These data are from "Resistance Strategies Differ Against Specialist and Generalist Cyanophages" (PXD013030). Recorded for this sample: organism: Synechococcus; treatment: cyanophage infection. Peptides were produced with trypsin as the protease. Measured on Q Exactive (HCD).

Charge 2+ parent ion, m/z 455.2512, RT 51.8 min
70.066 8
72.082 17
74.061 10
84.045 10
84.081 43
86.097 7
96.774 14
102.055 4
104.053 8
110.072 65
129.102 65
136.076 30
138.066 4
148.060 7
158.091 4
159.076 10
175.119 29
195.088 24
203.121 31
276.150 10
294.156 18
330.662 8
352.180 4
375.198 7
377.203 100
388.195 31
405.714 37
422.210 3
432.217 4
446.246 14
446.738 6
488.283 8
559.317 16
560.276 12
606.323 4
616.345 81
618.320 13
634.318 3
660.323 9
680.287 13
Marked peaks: 175.12 y1 +R, 375.20 y3 +AE, 488.28 y4 +L, 559.32 y5 +A, 616.35 y6 +G, 377.20 y7²⁺ +H, 405.71 y8²⁺ +G, 294.16 b3 +VGH, 422.21 b5 +GA, 158.09 y1-NH3, 129.10 a2, 446.25 prec-H2O²⁺, 446.74 prec-NH3²⁺, 195.09 int(GH), 72.08 Imm-V, 84.05 Imm-E-H2O, 86.10 Imm-L/I, 102.06 Imm-E, 110.07 Imm-H
Proposed peptide: VGHGALAER - 0.99
Modifications: none | Formula: C38H64N14O12 | Theoretical neutral mass: 908.4828 Da | Mass error: +5.5 ppm | Matched intensity: 65% | Backbone bonds with an ion: 7 of 8 | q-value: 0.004 | Residues the ladder does not order: A7-E8